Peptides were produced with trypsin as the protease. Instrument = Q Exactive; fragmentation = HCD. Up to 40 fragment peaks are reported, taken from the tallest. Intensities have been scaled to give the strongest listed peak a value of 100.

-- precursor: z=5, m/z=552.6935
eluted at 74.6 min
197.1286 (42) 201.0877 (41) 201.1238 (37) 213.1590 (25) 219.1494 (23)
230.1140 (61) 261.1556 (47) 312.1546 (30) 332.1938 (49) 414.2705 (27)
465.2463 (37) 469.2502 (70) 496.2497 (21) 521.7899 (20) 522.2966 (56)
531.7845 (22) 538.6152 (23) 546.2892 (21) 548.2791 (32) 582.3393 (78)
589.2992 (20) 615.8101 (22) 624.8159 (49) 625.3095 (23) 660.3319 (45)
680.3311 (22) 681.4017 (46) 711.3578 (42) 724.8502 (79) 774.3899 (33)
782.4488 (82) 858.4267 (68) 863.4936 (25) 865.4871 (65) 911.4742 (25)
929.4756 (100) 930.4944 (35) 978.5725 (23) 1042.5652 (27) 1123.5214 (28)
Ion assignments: {"y3 +GGK": 261.1556, "y4 +A": 332.1938, "y5 +H": 469.2502, "y6 +L": 582.3393, "y7 +V": 681.4017, "y8 +T": 782.4488, "y9 +M(ox)": 929.4756, "y9 2+": 465.2463, "y10 +I": 1042.5652, "y10 2+": 521.7899, "y9-CH4SO": 865.4871, "y9-H2O": 911.4742, "y10-CH4SO": 978.5725, "SAA internal": 230.1140, "PVD internal": 312.1546, "PVDVH internal": 548.2791}
Candidates:
- GIPVDVHKEEGVSAAEVIM(ox)TVLHAGGK, probability 0.90
Modified residues: oxidation on M19
Formula: C120H199N33O39S
Precursor mass error: -0.5 ppm
Explained intensity: 49%
Measured neutral mass: 2758.431 Da
Order taken from the database: G1-V17, G25-K27